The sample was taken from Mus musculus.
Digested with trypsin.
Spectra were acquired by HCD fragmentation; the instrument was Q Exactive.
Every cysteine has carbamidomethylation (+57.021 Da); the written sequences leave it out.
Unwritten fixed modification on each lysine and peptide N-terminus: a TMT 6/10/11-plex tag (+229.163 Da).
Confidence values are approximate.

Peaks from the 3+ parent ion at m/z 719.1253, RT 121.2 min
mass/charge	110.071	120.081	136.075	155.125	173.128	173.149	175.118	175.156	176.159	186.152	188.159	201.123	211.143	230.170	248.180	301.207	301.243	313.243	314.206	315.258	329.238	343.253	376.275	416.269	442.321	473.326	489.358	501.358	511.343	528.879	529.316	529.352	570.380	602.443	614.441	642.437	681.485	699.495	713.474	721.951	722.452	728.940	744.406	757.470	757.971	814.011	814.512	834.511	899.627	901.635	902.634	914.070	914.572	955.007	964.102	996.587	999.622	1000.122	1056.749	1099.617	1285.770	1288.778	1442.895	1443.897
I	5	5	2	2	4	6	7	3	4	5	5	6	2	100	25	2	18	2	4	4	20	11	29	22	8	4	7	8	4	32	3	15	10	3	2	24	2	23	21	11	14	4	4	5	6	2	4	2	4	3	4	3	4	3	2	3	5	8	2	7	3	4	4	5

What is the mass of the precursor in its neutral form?
Evaluating 3 × (m/z − 1.00728) gives 2154.354 Da.

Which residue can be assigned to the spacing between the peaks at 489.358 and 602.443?
For a gap of 113.085, the match is leucine or isoleucine (L/I), with residue mass 113.084.

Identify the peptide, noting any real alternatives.
1. VSILAPSSDKPLIK, 0.99

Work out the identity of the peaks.
173.128 internal SI-CO, 201.123 internal SI, 211.143 internal PL, 230.170 whole tag, 301.243 a1, 314.206 internal SIL, 329.238 b1, 376.275 y1, 416.269 b2, 489.358 y2, 501.358 a3, 511.343 b3-H2O, 528.879 y5^2+, 529.352 b3, 602.443 y3, 614.441 a4, 642.437 b4, 681.485 y4-H2O, 699.495 y4, 713.474 b5, 721.951 y9^2+, 722.452 y9^2+ M+1, 728.940 b10^2+, 744.406 internal PSSDK, 757.470 y10^2+, 757.971 y10^2+ M+1, 814.011 y11^2+, 814.512 y11^2+ M+1, 914.070 y13^2+, 914.572 y13^2+ M+1, 1056.749 y5, 1099.617 b9, 1442.895 y9, 1443.897 y9 M+1

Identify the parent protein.
Lysosomal cobalamin transporter ABCD4 (Abcd4, O89016), residues 392 to 405.

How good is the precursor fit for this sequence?
Taking 719.1272 as the calculated m/z, the error equals -2.6 ppm.

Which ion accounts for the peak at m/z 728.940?
mz=728.940; ion=b10^2+; description=the first 10 residues (VSILAPSSDK), charge 2+

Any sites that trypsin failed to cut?
Missed cleavages: none.